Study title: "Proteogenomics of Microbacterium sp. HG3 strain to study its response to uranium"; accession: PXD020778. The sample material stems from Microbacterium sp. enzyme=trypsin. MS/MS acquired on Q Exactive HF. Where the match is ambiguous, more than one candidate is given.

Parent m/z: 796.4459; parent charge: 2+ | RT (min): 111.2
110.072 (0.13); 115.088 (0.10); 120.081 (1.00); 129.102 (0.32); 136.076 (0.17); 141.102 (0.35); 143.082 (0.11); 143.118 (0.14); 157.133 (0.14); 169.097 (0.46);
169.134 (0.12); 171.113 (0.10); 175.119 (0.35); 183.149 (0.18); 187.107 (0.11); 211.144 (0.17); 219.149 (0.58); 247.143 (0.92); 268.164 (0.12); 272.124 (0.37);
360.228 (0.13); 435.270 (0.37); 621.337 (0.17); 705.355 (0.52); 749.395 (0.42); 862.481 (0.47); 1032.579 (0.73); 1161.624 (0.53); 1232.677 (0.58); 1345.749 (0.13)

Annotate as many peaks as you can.
175.12  y1
435.27  y3
621.34  y5
749.40  y6
862.48  y7
1032.58  y9
1161.62  y10
1232.68  y11
1345.75  y12
247.14  b2
360.23  b3
219.15  a2
143.12  internal GI-CO
171.11  internal GI
120.08  immonium F

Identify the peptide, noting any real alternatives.
VFIAEGILQADIFR - 0.99

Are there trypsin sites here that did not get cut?
None present.

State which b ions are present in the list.
b2 and b3.

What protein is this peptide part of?
L-fucose isomerase (fucI, A0A4Y4B6E2, Microbacterium maritypicum), residues 448 to 461 (shared; other genes: 1).